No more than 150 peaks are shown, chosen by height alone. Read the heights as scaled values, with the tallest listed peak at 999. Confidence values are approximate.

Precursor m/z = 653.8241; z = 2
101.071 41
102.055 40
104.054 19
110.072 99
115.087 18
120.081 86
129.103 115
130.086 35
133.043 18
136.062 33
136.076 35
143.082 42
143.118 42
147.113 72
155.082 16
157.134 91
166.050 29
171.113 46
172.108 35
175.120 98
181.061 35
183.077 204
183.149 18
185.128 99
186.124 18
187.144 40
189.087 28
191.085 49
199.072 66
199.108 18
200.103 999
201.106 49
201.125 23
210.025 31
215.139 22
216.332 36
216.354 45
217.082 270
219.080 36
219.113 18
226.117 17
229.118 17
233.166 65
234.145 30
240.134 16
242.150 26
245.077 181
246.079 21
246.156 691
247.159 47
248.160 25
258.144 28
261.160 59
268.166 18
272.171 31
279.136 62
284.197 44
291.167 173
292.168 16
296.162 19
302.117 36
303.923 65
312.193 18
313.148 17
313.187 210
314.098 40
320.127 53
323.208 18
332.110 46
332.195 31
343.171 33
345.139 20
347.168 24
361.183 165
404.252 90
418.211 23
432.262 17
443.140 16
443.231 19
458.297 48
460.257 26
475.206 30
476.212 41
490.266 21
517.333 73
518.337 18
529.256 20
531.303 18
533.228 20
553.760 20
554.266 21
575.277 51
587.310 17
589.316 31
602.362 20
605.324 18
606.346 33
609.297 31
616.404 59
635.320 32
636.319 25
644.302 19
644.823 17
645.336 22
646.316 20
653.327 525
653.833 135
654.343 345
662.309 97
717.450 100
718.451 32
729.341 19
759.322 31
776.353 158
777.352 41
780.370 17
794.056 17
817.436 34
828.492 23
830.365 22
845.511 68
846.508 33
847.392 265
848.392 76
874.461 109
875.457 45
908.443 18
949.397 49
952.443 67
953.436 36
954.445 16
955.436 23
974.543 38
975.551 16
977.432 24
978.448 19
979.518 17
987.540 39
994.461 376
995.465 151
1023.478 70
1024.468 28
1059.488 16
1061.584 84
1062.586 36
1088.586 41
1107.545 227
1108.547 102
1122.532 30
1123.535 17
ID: AQIFANSVDN[Deamidated]AR
Match confidence: high
Modified residues: deamidation on N10 | Chemical formula: C55H87N17O20 | Theoretical neutral mass: 1305.6313 Da | Precursor mass error: +1.8 ppm | Bonds covered: 10 of 11 | From protein: Keratin, type I cytoskeletal 18 (Krt18, P05784) | Position in protein: 131-142 | Taxon: Mus musculus | Neutral mass: 1305.634 Da | Order not fixed by the main ion series: A1-Q2
Fragment ions:
| m/z | ion |
|---|---|
| 175.12 | y1+ |
| 246.16 | y2+ |
| 361.18 | y3+ |
| 476.21 | y4+ |
| 575.28 | y5+ |
| 662.31 | y6+ |
| 776.35 | y7+ |
| 847.39 | y8+ |
| 994.46 | y9+ |
| 1107.55 | y10+ |
| 200.10 | b2+ |
| 313.19 | b3+ |
| 460.26 | b4+ |
| 645.34 | b6+ |
| 343.17 | y3-H2O+ |
| 644.30 | y6-H2O+ |
| 759.32 | y7-NH3+ |
| 830.37 | y8-NH3+ |
| 977.43 | y9-NH3+ |
| 609.30 | y11-H2O++ |
| 183.08 | b2-NH3+ |
| 296.16 | b3-NH3+ |
| 443.23 | b4-NH3+ |
| 172.11 | a2+ |
| 432.26 | a4+ |
| 644.82 | precursor-H2O++ |
| 219.11 | int(FA) |
| 233.17 | int(IF-CO) |
| 242.15 | int(QI) |
| 261.16 | int(IF) |
| 332.20 | int(IFA) |
| 101.07 | Q immonium |
| 120.08 | F immonium |
| 201.11 | b2+ 13C |
| 247.16 | y2+ 13C |
| 777.35 | y7+ 13C |
| 848.39 | y8+ 13C |
| 995.47 | y9+ 13C |
| 1108.55 | y10+ 13C |

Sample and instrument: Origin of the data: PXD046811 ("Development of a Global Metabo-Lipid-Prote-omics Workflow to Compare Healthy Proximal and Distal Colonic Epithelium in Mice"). Sample organism: Mus musculus. Sample conditions: genotype: wild type; health: healthy. The digest was prepared with trypsin. Acquisition: HCD on Q Exactive HF-X.